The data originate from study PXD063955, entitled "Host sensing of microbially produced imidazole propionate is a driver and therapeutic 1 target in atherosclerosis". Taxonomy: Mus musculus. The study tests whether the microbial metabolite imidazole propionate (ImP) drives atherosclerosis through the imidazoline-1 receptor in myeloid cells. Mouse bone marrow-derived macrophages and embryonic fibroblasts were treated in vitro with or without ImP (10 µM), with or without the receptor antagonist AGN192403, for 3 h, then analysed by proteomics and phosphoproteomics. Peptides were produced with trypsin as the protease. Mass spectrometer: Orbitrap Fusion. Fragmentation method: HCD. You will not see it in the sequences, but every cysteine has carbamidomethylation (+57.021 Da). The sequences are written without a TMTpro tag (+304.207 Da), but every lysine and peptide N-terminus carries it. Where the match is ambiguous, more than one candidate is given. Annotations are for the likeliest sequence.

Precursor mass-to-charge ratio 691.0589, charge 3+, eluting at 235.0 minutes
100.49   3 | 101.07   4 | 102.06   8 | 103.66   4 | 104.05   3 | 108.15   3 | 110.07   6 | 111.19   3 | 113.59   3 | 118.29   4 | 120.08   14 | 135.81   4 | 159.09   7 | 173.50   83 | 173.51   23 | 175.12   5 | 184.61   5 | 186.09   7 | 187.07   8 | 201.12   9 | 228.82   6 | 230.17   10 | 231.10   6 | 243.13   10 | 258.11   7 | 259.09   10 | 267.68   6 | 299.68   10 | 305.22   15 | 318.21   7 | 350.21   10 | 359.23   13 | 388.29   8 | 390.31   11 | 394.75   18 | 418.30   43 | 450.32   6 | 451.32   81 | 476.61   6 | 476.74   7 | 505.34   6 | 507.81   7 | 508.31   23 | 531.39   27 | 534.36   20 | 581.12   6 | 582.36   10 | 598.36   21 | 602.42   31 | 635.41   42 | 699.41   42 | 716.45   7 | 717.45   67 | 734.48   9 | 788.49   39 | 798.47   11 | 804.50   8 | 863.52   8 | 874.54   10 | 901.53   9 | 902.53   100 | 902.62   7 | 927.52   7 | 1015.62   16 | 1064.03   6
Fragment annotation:
* 451.32 = y1
* 598.36 = y2
* 299.68 = y2++
* 699.41 = y3
* 350.21 = y3++
* 798.47 = y4
* 927.52 = y5
* 418.30 = b1
* 531.39 = b2
* 602.42 = b3
* 717.45 = b4
* 788.49 = b5
* 902.53 = b6
* 1015.62 = b7
* 534.36 = y2-CH4SO
* 267.68 = y2-CH4SO++
* 635.41 = y3-CH4SO
* 318.21 = y3-CH4SO++
* 734.48 = y4-CH4SO
* 863.52 = y5-CH4SO
* 390.31 = a1
* 874.54 = a6
* 186.09 = internal AN
* 187.07 = internal AD
* 201.12 = internal VT
* 231.10 = internal EE-CO
* 243.13 = internal LE
* 258.11 = internal ADA
* 259.09 = internal EE
* 102.06 = E immonium
* 104.05 = M immonium
* 305.22 = intact tag
Top hit: LLADANLEEVTM[+15.9949]K
Chance of being right: 99%
Also possible: -
Modified residues: oxidation on M12; Share of listed intensity explained: 68%; Cleavages seen: 12 of 12; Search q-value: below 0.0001; Source protein: Protein DEK (Dek, Q7TNV0)